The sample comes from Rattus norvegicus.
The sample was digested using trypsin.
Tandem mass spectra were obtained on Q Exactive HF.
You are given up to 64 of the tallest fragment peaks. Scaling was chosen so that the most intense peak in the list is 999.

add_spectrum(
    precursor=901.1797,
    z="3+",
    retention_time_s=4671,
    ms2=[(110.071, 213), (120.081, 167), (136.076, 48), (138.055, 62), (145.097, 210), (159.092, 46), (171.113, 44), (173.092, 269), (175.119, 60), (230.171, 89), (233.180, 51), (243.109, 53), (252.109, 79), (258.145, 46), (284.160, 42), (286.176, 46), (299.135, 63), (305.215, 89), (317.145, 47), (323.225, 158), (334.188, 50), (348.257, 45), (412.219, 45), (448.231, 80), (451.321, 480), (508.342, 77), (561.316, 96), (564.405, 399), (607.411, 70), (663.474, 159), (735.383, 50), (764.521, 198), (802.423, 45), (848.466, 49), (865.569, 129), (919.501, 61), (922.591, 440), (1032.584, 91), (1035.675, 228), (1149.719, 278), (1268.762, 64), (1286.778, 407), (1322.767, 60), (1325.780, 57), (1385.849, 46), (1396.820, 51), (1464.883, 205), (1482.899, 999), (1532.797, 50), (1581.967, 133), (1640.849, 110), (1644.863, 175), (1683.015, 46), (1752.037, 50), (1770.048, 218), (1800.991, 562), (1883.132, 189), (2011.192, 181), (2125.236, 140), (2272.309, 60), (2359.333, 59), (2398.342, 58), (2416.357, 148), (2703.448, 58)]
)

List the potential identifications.
#1 TAIGSFNGALSTVPVHNLGTTVIK(tmtpro)	near certain

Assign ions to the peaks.
immonium H at 110.071, immonium F at 120.081, a2 at 145.097, IG internal at 171.113, b2 at 173.092, NGA internal at 243.109, HN internal at 252.109, IGS internal at 258.145, b3 at 286.176, tag ion at 305.215, PVH internal at 334.188, b5-H2O at 412.219, PVHN internal at 448.231, y1 at 451.321, PVHNL internal at 561.316, y2 at 564.405, y3 at 663.474, y4 at 764.521, y5 at 865.569, y6 at 922.591, y7 at 1035.675, y8 at 1149.719, y9-H2O at 1268.762, y9 at 1286.778, y10 at 1385.849, y11-H2O at 1464.883, y11 at 1482.899, y12 at 1581.967, y13 at 1683.015, y14-H2O at 1752.037, y14 at 1770.048, y15 at 1883.132, y17 at 2011.192, y18 at 2125.236, y19 at 2272.309, y20 at 2359.333, y21-H2O at 2398.342, y21 at 2416.357

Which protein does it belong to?
Acetyl-CoA acetyltransferase, cytosolic (Acat2, Q5XI22), residues 16 to 39; the same sequence is also encoded elsewhere (other genes: 2).

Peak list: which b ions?
b2 and b3.

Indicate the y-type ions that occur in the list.
y1, y2, y3, y4, y5, y6, y7, y8, y9, y10, y11, y12, y13, y14, y15, y17, y18, y19, y20 and y21.

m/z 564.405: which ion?
The annotation at m/z 564.405 is y2, which stands for the last 2 residues (IK), charge 1+.